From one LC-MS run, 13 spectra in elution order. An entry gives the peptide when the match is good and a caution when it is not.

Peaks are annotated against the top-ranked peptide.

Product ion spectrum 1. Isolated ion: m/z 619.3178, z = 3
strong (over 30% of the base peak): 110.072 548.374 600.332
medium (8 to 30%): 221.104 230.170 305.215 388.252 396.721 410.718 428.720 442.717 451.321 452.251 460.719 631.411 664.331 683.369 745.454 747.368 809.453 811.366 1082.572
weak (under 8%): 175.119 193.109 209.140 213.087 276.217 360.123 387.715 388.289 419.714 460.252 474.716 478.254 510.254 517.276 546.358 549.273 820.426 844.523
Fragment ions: immonium H at 110.072 | y2 at 548.374 | y4-CH4SO at 745.454 | y1 at 451.321 | y3-CH4SO at 631.411 | b4 at 811.366 | whole tag at 305.215 | y4-NH3^2+ at 396.721 | y4 at 809.453 | b5^2+ at 474.716 | y5-CH4SO at 844.523
Candidate: [TMTpro]-M[Dioxidation]PDMHVNM[Oxidation]PK[TMTpro]
Probability correct: 50%
Not ruled out: [TMTpro]-MPDM[Dioxidation]HVNM[Oxidation]PK[TMTpro], probability 40%
These differ only in where the modification sits.

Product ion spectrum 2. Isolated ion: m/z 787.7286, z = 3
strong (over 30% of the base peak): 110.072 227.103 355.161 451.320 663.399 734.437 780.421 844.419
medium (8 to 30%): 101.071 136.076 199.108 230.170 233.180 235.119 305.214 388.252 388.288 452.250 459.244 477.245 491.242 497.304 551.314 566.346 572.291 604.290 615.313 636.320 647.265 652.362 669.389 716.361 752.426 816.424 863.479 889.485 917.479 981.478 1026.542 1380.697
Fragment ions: y3 at 663.399 | immonium H at 110.072 | y1 at 451.320 | b4-CH4SO at 780.421 | int PEQ at 355.161 | y4 at 734.437 | b4 at 844.419 | int PE at 227.103 | b5-CH4SO at 917.479 | whole tag at 305.214 | b3-CH4SO at 652.362 | y5 at 863.479 | int PE-CO at 199.108 | b1 at 452.250 | b3 at 716.361 | y2 at 566.346 | immonium Q at 101.071 | immonium Y at 136.076 | b5 at 981.478 | y6 at 1026.542 | b2-CH4SO at 551.314 | int HP at 235.119 | int PEQYE at 647.265 | b5^2+ at 491.242 | y9 at 1380.697 | b2 at 615.313 | a4 at 816.424 | b7^2+ at 604.290
Candidate: [TMTpro]-M[Oxidation]YTQHPEQYEAPDK[TMTpro]
Probability correct: 99%
Elemental formula: C92[13C]14H159N21[15N]4O33S | Error: +1.5 ppm | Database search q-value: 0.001 | Residues the ladder does not order: P6-E7

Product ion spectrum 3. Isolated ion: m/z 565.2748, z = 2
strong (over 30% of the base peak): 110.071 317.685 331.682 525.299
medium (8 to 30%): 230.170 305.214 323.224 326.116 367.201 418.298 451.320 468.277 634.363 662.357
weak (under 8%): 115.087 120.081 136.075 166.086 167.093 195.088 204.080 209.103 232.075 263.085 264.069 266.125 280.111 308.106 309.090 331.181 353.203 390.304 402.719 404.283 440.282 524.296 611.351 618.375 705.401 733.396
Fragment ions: immonium H at 110.071 | b2 at 525.299 | b4^2+ at 367.201 | b1 at 468.277 | b3 at 662.357 | whole tag at 305.214 | a3 at 634.363 | y2 at 326.116 | y2-H2O at 308.106 | b4 at 733.396 | a1 at 440.282 | immonium F at 120.081 | int GH-CO at 167.093 | int AC[Carbamidomethyl] at 232.075 | b5^2+ at 402.719 | int GHA at 266.125 | int HA at 209.103 | int GH at 195.088 | y1 at 166.086 | immonium Y at 136.075 | int AC[Carbamidomethyl]-CO at 204.080 | a4 at 705.401
Candidate: [TMTpro]-YGHAAC[Carbamidomethyl]F
Probability correct: 99%
Elemental formula: C45[13C]7H73N11[15N]2O13S | Error: +0.3 ppm | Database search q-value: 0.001 | Residues the ladder does not order: none

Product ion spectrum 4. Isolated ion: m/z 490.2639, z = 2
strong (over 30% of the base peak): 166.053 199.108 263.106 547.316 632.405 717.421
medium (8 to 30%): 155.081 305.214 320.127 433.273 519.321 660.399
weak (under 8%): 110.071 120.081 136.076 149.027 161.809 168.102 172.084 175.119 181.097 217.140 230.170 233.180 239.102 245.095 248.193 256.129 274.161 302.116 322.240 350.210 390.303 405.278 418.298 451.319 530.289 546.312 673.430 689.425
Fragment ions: y2 at 263.106 | b3 at 547.316 | y1 at 166.053 | b5 at 717.421 | y2-CH4SO at 199.108 | a4 at 632.405 | y3 at 320.127 | b4 at 660.399 | int GP at 155.081 | b1 at 433.273 | a3 at 519.321 | whole tag at 305.214 | y3-CH4SO at 256.129 | a1 at 405.278 | a5 at 689.425 | y2-H2O at 245.095 | b3-NH3 at 530.289 | y3-H2O at 302.116
Candidate: [TMTpro]-QGGLGPM[Oxidation]
Probability correct: 98%
Elemental formula: C35[13C]7H71N9[15N]2O13S | Error: +0.3 ppm | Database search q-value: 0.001 | Residues the ladder does not order: none

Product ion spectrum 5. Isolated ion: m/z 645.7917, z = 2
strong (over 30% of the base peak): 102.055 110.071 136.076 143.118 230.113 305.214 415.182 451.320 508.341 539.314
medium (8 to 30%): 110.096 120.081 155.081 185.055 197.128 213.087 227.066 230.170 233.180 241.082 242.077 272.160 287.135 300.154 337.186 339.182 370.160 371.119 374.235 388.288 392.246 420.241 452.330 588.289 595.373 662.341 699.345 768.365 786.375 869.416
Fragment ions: b2 at 539.314 | y2 at 230.113 | whole tag at 305.214 | b1 at 392.246 | y2-NH3 at 213.087 | b4 at 786.375 | immonium F at 120.081 | y3 at 287.135 | b4-H2O at 768.365 | b3 at 699.345 | b5-CH4SO at 869.416
Candidate: [TMTpro]-SFC[Carbamidomethyl]SM[Oxidation]AGPN
Probability correct: 99%
Elemental formula: C47[13C]7H84N12[15N]2O18S2 | Error: -1.3 ppm | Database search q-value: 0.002 | Residues the ladder does not order: M5-A6, P8-N9

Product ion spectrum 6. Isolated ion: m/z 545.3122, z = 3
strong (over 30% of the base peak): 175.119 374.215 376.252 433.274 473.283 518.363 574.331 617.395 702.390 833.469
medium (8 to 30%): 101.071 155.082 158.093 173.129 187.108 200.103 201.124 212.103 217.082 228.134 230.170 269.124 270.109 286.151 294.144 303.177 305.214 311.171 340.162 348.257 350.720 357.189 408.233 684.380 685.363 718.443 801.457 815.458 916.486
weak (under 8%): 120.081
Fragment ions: b2 at 433.274 | b6 at 833.469 | y5 at 574.331 | y6 at 702.390 | b4 at 617.395 | y1 at 175.119 | y3 at 374.215 | y4 at 473.283 | a3 at 518.363 | b1 at 376.252 | y6-NH3 at 685.363 | y7 at 801.457 | y6-H2O at 684.380 | immonium Q at 101.071 | y2-NH3 at 286.151 | int TD at 217.082 | int AQ at 200.103 | y8 at 916.486 | y3-NH3 at 357.189 | whole tag at 305.214 | y2 at 303.177 | int TV-CO at 173.129 | y1-NH3 at 158.093 | b5 at 718.443 | b6-H2O at 815.458 | int VQ at 228.134 | int TV at 201.124 | a1 at 348.257
Candidate: [TMTpro]-AGLATDVQTVAQR
Probability correct: 99%
Elemental formula: C63[13C]7H121N19[15N]2O23 | Error: +1.7 ppm | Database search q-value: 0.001 | Residues the ladder does not order: L3-A4

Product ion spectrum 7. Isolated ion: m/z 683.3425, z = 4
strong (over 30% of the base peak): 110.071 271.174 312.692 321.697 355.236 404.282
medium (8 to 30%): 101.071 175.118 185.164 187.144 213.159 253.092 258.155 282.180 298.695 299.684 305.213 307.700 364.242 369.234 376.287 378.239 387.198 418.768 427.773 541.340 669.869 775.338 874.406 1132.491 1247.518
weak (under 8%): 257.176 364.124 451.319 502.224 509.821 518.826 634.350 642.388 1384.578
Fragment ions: immonium H at 110.071 | b1 at 404.282 | b3^2+ at 321.697 | b3-H2O^2+ at 312.692 | b2^2+ at 271.174 | b2 at 541.340 | y3-CH4SO at 387.198 | y6-CH4SO at 775.338 | b4-H2O^2+ at 369.234 | a1 at 376.287 | y10-CH4SO at 1247.518 | y2-CH4SO at 258.155 | b4^2+ at 378.239 | b5^2+ at 427.773 | y1 at 175.118 | int IV-CO at 185.164 | int HD at 253.092 | y9-CH4SO at 1132.491 | y7-CH4SO at 874.406 | whole tag at 305.213 | int IV at 213.159 | immonium Q at 101.071 | b5-H2O^2+ at 418.768 | y4-CH4SO at 502.224 | b7-H2O^2+ at 518.826 | y11-CH4SO at 1384.578 | b3 at 642.388
Candidate: [TMTpro]-VHTIVISVQHDEEVC[Carbamidomethyl]LDEM[Oxidation]R at M+1
Probability correct: 45%
Not ruled out: [TMTpro]-VHTIVISVQ[Deamidated]HDEEVC[Carbamidomethyl]LDEM[Oxidation]R, probability 5%
The extra dalton could be deamidation or an isotope peak.

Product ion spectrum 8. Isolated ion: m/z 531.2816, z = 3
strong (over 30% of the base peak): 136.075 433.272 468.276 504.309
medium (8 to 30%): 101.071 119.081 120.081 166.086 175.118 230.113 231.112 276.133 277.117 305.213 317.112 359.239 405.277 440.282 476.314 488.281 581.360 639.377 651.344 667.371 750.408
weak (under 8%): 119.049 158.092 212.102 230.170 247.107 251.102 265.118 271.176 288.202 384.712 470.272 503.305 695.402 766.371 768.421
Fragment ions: immonium Y at 136.075 | b1 at 468.276 | y1 at 175.118 | immonium Q at 101.071 | a1 at 440.282 | whole tag at 305.213 | y5 at 651.344 | y3 at 359.239 | b2 at 581.360 | y4 at 488.281 | y1-NH3 at 158.092 | y6 at 766.371 | y2-NH3 at 271.176 | y2 at 288.202 | b3 at 695.402 | y4-H2O at 470.272
Candidate: [TMTpro]-YLNQDYEALR at M+3
Probability correct: 85%
Elemental formula: C65[13C]7H110N16[15N]2O22 | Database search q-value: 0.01 | Residues the ladder does not order: none

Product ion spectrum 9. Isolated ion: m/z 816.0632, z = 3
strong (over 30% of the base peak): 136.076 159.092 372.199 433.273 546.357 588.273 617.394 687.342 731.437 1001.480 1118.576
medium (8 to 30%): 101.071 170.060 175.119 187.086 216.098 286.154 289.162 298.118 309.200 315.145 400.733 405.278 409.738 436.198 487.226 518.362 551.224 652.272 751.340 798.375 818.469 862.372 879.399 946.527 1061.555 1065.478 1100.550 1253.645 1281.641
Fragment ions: b1 at 433.273 | immonium Y at 136.076 | b3 at 617.394 | b2 at 546.357 | y8-CH4SO at 1001.480 | immonium W at 159.092 | b4 at 731.437 | y3-CH4SO at 372.199 | y6-CH4SO at 687.342 | b8 at 1118.576 | y5-CH4SO at 588.273 | y5 at 652.272 | y6 at 751.340 | y9-CH4SO at 1100.550 | b5 at 818.469 | y1 at 175.119 | int WQ at 315.145 | y8 at 1065.478 | y3 at 436.198 | a2 at 518.362 | y7 at 879.399 | b7 at 1061.555 | b9 at 1281.641 | y4-CH4SO at 487.226 | a1 at 405.278 | immonium Q at 101.071 | y2 at 289.162 | int SQ at 216.098 | y7-NH3 at 862.372 | int VW at 286.154 | b6 at 946.527 | y4 at 551.224 | a9 at 1253.645
Candidate: [TMTpro]-QIANSQDGYVWQVTDM[Oxidation]NR at M+1
Probability correct: 99%
Elemental formula: C98[13C]7H162N28[15N]2O35S | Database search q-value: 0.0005 | Residues the ladder does not order: none

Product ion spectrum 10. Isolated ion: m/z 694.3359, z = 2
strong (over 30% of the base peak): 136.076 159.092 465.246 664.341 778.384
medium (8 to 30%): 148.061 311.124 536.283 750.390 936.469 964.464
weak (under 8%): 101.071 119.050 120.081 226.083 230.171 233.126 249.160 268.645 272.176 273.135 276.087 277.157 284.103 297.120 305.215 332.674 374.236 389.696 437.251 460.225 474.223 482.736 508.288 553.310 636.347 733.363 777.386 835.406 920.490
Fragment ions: immonium W at 159.092 | b4 at 778.384 | immonium Y at 136.076 | b3 at 664.341 | b1 at 465.246 | b2 at 536.283 | y2 at 311.124 | a5 at 936.469 | b5 at 964.464 | a4 at 750.390 | y1 at 148.061 | a3 at 636.347 | int IY-CO at 249.160 | a2 at 508.288 | whole tag at 305.215 | a1 at 437.251 | immonium Q at 101.071 | int IY at 277.157
Candidate: [TMTpro]-C[Carbamidomethyl]AQNWIYE
Probability correct: 99%
Elemental formula: C56[13C]7H91N13[15N]2O18S | Error: +0.7 ppm | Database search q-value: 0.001 | Residues the ladder does not order: none

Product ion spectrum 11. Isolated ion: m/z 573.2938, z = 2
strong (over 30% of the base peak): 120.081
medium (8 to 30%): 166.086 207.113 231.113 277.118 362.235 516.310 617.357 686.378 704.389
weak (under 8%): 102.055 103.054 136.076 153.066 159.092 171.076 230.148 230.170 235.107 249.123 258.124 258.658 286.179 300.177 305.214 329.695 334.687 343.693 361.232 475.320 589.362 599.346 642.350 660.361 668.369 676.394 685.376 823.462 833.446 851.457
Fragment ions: immonium F at 120.081 | b1 at 362.235 | b5-H2O at 686.378 | b5 at 704.389 | y2-H2O at 277.118 | y1 at 166.086 | b3 at 516.310 | b4 at 617.357 | int SF-CO at 207.113 | b4-H2O at 599.346 | immonium E at 102.055 | a5 at 676.394 | a4 at 589.362 | a6 at 823.462 | whole tag at 305.214 | int SF at 235.107 | b6 at 851.457 | b6-H2O at 833.446
Candidate: [TMTpro]-GPGTSFEF
Probability correct: 99%
Elemental formula: C47[13C]7H77N9[15N]2O16 | Error: +0.5 ppm | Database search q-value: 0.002 | Residues the ladder does not order: P2-G3

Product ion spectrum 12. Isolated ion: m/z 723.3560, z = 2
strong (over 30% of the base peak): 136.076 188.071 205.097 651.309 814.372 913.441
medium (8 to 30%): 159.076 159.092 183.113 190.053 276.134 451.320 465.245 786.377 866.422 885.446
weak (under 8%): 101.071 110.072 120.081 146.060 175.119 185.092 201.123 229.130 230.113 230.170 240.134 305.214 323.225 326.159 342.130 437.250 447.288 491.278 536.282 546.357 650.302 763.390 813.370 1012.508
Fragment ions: b4 at 814.372 | b3 at 651.309 | immonium Y at 136.076 | b5 at 913.441 | y1 at 205.097 | int TG at 159.076 | immonium W at 159.092 | a4 at 786.377 | b1 at 465.245 | y2 at 276.134 | a5 at 885.446 | int VT-H2O at 183.113 | int TGA at 230.113 | b2 at 536.282 | int VT at 201.123 | whole tag at 305.214 | a1 at 437.250 | b6 at 1012.508
Candidate: [TMTpro]-C[Carbamidomethyl]ADYVVTGAW
Probability correct: 99%
Elemental formula: C59[13C]7H97N13[15N]2O19S | Error: -0.5 ppm | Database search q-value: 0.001 | Residues the ladder does not order: T7-G8

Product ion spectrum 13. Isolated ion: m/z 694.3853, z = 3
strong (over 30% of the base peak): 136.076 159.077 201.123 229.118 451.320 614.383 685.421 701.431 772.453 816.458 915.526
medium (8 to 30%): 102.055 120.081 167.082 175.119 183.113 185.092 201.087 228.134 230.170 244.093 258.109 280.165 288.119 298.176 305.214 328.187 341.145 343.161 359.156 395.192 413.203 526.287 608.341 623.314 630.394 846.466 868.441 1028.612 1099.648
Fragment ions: y1 at 451.320 | a2 at 201.123 | b2 at 229.118 | y2 at 614.383 | y4 at 772.453 | immonium Y at 136.076 | int GT at 159.077 | y3 at 685.421 | int PSL at 298.176 | b3 at 328.187 | int VQD at 343.161 | int QD at 244.093 | int PSL-H2O at 280.165 | whole tag at 305.214 | int VQ at 228.134 | int PS at 185.092 | int PS-H2O at 167.082 | int QDP at 341.145 | int DPSL at 413.203 | b8 at 868.441
Candidate: DLVQDPSLLGGTISAYK[TMTpro]
Probability correct: 90%
Elemental formula: C87[13C]7H154N20[15N]2O30 | Error: -1.7 ppm | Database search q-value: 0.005 | Residues the ladder does not order: D1-L2, Q4-L8, L9-I13

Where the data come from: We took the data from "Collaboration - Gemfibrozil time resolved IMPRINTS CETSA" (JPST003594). This sample is of Homo sapiens origin. Sample details: strain: PC3; fraction: 7. The sample was digested using trypsin. The peptide ions were fragmented by HCD; the mass spectrometer was Q Exactive.